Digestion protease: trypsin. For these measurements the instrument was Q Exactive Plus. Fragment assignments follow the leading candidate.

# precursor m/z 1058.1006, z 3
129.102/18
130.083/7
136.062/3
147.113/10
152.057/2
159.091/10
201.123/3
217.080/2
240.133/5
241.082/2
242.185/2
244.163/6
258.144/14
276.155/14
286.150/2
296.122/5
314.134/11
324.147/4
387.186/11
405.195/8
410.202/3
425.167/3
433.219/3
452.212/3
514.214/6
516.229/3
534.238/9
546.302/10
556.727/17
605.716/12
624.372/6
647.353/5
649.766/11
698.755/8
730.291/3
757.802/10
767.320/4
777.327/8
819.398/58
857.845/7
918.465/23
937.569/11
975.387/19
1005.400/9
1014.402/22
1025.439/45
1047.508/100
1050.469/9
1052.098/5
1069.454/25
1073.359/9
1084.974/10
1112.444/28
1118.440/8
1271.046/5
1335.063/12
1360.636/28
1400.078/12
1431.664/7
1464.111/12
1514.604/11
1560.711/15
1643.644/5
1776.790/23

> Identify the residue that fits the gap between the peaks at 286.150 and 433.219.
The match is phenylalanine (F): gap 147.069, residue mass 147.068.

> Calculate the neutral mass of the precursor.
First m/z − 1.00728, then × 3: 3171.280 Da.

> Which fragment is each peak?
{"b9": 1047.508, "b7": 819.398, "p-98(3+)": 1025.439, "y9-98": 1112.444, "b12": 1360.636, "b16": 1776.790, "b8": 918.465, "y17-98(2+)": 1014.402, "y8-98": 975.387, "y1-18": 129.102, "y9-98(2+)": 556.727, "b14": 1560.711, "y2-18": 258.144, "y2": 276.155, "y9(2+)": 605.716, "b24-98(2+)": 1400.078, "y10-98(2+)": 649.766, "y3-18": 387.186, "y12-98": 1514.604, "int(PTD)": 314.134, "b4": 546.302, "y1": 147.113, "b19-98(2+)": 1084.974, "y12-98(2+)": 757.802, "immonium W": 159.091, "y4": 534.238, "b18(2+)": 1050.469, "y8": 1073.359, "y6": 777.327, "y10(2+)": 698.755, "y3": 405.195, "y14-98(2+)": 857.845, "b13": 1431.664, "int(PTDAE)": 514.214, "p-18(3+)": 1052.098, "int(PTD-18)": 296.122, "y13-98": 1643.644, "b5": 647.353, "b22-98(2+)": 1271.046, "int(WH)": 324.147, "y4-18": 516.229, "b7(2+)": 410.202, "b3": 433.219, "b2": 286.150, "int(TD)": 217.080}

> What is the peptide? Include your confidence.
REFITGDVEPTDAESEWHS[+79.9663]ENEEEEK
Match probability: 99%

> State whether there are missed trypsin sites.
1; cleavage was missed after R1.

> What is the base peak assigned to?
What appears at m/z 1047.508 is b9, namely the first 9 residues (REFITGDVE), charge 1+.